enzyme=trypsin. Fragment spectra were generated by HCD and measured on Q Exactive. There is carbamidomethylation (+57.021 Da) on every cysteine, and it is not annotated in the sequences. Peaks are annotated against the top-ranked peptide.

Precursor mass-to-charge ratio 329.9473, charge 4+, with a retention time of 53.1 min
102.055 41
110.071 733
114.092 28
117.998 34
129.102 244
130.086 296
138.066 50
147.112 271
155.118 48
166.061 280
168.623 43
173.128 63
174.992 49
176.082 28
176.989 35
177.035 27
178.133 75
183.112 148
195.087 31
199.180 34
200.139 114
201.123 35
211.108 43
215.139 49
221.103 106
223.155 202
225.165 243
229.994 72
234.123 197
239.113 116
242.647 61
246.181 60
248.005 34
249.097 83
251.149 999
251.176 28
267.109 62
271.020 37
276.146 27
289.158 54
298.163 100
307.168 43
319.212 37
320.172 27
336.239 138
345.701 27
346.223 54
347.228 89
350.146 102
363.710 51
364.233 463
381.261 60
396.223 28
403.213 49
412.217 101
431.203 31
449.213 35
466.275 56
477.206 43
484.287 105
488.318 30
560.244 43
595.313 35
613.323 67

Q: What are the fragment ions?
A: 102.055 immonium E, 110.071 immonium H, 129.102 y1-H2O+, 130.086 y1-NH3+, 147.112 y1+, 173.128 TV-CO internal, 183.112 TV-H2O internal, 201.123 TV internal, 221.103 HT-H2O internal, 223.155 a2+, 239.113 HT internal, 242.647 y4++, 246.181 y2+, 249.097 EH-H2O internal, 251.149 b2+, 267.109 EH internal, 298.163 y5-H2O++, 307.168 y5++, 336.239 a3+, 346.223 b3-H2O+, 347.228 y3+, 363.710 y6++, 364.233 b3+, 412.217 y7-NH3++, 466.275 y4-H2O+, 484.287 y4+, 595.313 y5-H2O+, 613.323 y5+

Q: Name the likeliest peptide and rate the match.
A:
1. IHIINLEHTVK	99%

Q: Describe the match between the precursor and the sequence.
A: m/z (calc) = 329.9476; error = -0.9 ppm.

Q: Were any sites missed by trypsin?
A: It has none.

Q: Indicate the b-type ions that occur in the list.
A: b2 and b3.

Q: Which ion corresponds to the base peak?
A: The ion observed at m/z 251.149 is b2+. It represents the first 2 residues (IH), charge 1+.